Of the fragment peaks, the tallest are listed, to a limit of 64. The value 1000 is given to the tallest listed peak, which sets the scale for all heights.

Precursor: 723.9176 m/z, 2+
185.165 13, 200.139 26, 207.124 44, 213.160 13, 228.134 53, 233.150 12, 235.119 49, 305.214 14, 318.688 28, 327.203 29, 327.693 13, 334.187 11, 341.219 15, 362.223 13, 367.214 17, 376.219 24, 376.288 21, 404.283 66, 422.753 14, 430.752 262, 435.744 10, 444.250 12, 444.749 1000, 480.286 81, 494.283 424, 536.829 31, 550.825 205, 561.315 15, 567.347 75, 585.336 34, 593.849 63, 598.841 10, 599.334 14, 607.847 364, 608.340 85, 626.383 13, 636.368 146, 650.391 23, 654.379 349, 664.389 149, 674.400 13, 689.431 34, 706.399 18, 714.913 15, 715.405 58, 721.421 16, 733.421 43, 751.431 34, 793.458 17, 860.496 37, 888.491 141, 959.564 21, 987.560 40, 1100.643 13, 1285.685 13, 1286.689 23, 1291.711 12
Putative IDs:
* [TMTpro]-VYSPHVLNLT	99%
PTMs: a TMTpro tag on the N-terminus
Calculated monoisotopic mass: 1445.8203 Da
Error: +0.2 ppm
Matched intensity: 81%
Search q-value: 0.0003
Precursor neutral mass: 1445.821 Da
Residues the ladder does not order: none
Marked peaks: 233.150 = y(2) +LT, 793.458 = y(7), 404.283 = b(1) +[TMTpro]-V, 567.347 = b(2) +Y, 654.379 = b(3) +S, 751.431 = b(4) +P, 888.491 = b(5) +H, 444.749 = b(5)^2+, 987.560 = b(6) +V, 494.283 = b(6)^2+, 1100.643 = b(7) +L, 550.825 = b(7)^2+, 607.847 = b(8)^2+ +N, 664.389 = b(9)^2+ +L, 636.368 = b(3)-H2O, 733.421 = b(4)-H2O, 435.744 = b(5)-H2O^2+, 598.841 = b(8)-H2O^2+, 599.334 = b(8)-NH3^2+, 376.288 = a(1), 626.383 = a(3), 860.496 = a(5), 959.564 = a(6), 714.913 = parent-H2O^2+, 715.405 = parent-NH3^2+, 185.165 = int(VL-CO), 200.139 = int(LN-CO), 207.124 = int(PH-CO), 213.160 = int(VL), 228.134 = int(LN), 235.119 = int(PH), 327.203 = int(VLN), 334.187 = int(PHV), 341.219 = int(LNL), 561.315 = int(PHVLN), 674.400 = int(PHVLNL), 305.214 = whole tag

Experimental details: Organism of origin: Mus musculus. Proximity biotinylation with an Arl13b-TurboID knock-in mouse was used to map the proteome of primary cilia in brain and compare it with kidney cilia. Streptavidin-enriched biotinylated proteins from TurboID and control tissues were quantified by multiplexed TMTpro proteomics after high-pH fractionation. Conditions of this sample: extract: streptavidin-enriched biotinylated proteins; fraction: fraction 7. The digestion used trypsin. Fragmentation | HCD.